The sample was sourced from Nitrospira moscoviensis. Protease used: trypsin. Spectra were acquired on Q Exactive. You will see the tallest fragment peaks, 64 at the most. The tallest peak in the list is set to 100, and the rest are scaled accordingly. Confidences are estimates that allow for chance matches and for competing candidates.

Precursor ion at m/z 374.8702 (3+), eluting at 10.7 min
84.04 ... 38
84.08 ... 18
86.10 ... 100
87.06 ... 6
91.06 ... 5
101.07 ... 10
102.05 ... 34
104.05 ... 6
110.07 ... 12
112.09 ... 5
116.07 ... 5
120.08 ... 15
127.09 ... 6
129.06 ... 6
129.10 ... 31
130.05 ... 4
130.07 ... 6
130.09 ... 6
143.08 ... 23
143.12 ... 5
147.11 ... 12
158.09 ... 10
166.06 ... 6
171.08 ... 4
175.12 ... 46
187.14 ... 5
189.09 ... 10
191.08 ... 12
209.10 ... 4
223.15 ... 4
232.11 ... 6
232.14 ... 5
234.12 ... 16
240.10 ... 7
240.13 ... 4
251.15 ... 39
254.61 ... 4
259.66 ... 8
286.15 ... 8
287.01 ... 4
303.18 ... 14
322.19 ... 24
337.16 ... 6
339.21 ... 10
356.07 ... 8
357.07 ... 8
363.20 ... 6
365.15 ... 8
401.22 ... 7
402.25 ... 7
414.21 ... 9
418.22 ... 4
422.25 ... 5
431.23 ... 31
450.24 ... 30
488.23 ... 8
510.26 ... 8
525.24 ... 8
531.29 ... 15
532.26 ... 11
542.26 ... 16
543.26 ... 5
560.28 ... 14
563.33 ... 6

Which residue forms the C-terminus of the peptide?
Arginine (R)

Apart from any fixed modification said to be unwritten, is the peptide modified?
Nope.

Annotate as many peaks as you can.
175.12 [y1], 303.18 [y2], 431.23 [y3], 560.28 [y4], 401.22 [y6²⁺], 251.15 [b2], 322.19 [b3], 450.24 [b4], 563.33 [b5], 158.09 [y1-NH3], 286.15 [y2-NH3], 414.21 [y3-NH3], 542.26 [y4-H2O], 223.15 [a2], 422.25 [a4], 209.10 [int HA], 337.16 [int HAQ], 84.04 [imm. E-H2O], 86.10 [imm. L/I], 101.07 [imm. Q], 102.05 [imm. E], 110.07 [imm. H], 112.09 [imm. R-NH3]

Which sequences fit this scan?
* LHAQIEQQR: 99%

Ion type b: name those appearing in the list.
b2, b3, b4 and b5.

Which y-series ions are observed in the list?
y1, y2, y3, y4 and y6.